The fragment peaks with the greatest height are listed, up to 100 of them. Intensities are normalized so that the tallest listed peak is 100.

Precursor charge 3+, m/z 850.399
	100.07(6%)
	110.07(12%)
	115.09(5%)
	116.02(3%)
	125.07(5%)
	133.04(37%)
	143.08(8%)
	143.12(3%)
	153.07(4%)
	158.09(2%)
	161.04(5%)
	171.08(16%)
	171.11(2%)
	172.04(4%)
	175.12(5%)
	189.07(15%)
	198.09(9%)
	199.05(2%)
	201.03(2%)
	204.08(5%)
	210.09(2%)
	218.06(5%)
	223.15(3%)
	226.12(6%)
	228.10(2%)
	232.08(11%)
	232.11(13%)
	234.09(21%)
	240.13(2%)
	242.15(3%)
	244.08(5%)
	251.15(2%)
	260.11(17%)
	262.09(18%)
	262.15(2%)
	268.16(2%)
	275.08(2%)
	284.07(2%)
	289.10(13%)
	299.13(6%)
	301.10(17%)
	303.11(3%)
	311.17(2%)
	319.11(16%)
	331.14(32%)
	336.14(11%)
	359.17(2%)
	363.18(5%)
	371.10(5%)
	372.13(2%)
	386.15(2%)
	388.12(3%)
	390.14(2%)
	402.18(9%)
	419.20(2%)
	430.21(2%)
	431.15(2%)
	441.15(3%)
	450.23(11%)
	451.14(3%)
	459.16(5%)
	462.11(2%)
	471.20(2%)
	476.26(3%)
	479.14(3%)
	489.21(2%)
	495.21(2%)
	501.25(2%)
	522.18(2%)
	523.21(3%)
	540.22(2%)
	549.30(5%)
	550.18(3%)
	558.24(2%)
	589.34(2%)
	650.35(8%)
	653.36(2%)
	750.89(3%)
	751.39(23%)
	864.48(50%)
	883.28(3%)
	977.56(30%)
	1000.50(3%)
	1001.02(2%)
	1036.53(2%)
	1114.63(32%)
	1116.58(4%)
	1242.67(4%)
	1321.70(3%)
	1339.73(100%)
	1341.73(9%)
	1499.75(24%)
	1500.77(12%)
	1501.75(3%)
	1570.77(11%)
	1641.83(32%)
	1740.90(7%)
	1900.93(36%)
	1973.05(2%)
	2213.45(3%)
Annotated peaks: 175.12 [y1+ +R], 262.15 [y2+ +S], 450.23 [y4+ +ST], 549.30 [y5+ +V], 650.35 [y6+ +T], 751.39 [y7+ +T], 864.48 [y8+ +L], 977.56 [y9+ +I], 1114.63 [y10+ +H], 1242.67 [y11+ +Q], 1339.73 [y12+ +P], 1499.75 [y13+ +C[+57.0215]], 1641.83 [y15+ +AA], 1740.90 [y16+ +V], 1900.93 [y17+ +C[+57.0215]], 1000.50 [y18++ +V], 262.09 [b2+ +C[+57.0215]T], 319.11 [b3+ +G], 479.14 [b4+ +C[+57.0215]], 550.18 [b5+ +A], 158.09 [y1-NH3+], 244.08 [b2-H2O+], 301.10 [b3-H2O+], 133.04 [a1+], 234.09 [a2+], 451.14 [a4+], 522.18 [a5+], 115.09 [int(AA-CO)], 143.08 [int(AA)], 143.12 [int(AV-CO)], 171.11 [int(AV)], 204.08 [int(C[+57.0215]A-CO)], 218.06 [int(GC[+57.0215])], 223.15 [int(HI-CO)], 226.12 [int(PQ)], 232.08 [int(C[+57.0215]A)], 232.11 [int(VC[+57.0215]-CO)], 242.15 [int(VAA)], 251.15 [int(HI)], 260.11 [int(VC[+57.0215])], 289.10 [int(GC[+57.0215]A)], 303.11 [int(AAC[+57.0215])], 331.14 [int(C[+57.0215]AV)], 359.17 [int(VC[+57.0215]V)], 363.18 [int(PQH)], 386.15 [int(C[+57.0215]PQ)], 390.14 [int(TGC[+57.0215]A)], 402.18 [int(C[+57.0215]VAA)], 430.21 [int(AVC[+57.0215]V)], 476.26 [int(PQHI)], 523.21 [int(C[+57.0215]PQH)], 589.34 [int(PQHIL)], 110.07 [imm. H]
Hits:
* C[+57.0215]TGC[+57.0215]AVC[+57.0215]VAAC[+57.0215]PQHILTTVSTSR | 99%
Mods: carbamidomethylation on C1, carbamidomethylation on C4, carbamidomethylation on C7 and carbamidomethylation on C11
Monoisotopic mass: 2548.1655 Da
Intensity explained: 77%
Cleavages seen: 19 of 22
Protein: Ion-translocating oxidoreductase complex subunit B (rnfB, A0AA87NND4)
Position in protein: 170-192

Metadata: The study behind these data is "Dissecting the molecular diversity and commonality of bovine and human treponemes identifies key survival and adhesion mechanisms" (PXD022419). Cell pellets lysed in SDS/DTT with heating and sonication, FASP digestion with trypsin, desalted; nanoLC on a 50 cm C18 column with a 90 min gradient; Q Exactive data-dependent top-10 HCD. Sample details: material: cell pellet. Proteolysis was carried out with trypsin. The instrument used was Q Exactive.